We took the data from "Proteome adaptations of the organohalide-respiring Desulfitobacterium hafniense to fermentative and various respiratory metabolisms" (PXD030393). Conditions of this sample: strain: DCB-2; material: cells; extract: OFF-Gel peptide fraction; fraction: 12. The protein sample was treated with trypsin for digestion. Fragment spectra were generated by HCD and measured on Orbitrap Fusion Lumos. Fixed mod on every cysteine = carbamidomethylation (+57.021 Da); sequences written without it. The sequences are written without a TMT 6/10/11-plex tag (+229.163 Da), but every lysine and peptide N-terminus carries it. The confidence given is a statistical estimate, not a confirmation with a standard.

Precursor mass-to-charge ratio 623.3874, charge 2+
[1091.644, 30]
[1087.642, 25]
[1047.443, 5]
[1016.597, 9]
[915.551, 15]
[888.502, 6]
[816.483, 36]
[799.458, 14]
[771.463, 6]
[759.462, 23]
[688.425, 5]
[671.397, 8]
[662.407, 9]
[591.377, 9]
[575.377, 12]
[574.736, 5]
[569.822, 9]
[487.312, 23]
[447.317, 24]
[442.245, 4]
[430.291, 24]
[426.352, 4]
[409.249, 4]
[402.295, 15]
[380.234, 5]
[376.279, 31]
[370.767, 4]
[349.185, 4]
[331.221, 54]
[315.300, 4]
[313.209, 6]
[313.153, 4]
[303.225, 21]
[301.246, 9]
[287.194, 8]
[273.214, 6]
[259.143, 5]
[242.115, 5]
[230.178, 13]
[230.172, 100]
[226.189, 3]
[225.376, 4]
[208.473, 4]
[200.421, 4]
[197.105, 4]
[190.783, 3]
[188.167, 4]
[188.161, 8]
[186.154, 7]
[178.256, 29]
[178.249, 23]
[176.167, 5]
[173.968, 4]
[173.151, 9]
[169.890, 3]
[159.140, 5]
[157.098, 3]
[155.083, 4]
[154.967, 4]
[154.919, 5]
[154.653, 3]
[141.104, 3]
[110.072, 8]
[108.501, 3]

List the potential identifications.
* TVGPSQAK, 99%

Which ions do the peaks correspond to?
376.279  y1
447.317  y2
575.377  y3
662.407  y4
759.462  y5
380.234  y5^2+
816.483  y6
915.551  y7
331.221  b1
430.291  b2
487.312  b3
671.397  b5
799.458  b6
303.225  a1
402.295  a2
771.463  a6
155.083  internal GP
157.098  internal VG
242.115  internal GPS
313.153  internal PSQ
230.172  tag ion

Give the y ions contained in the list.
y1, y2, y3, y4, y5, y6 and y7.

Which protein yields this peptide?
Enoyl-CoA hydratase/isomerase (Dhaf_4537, B8FWP0), residues 153 to 160.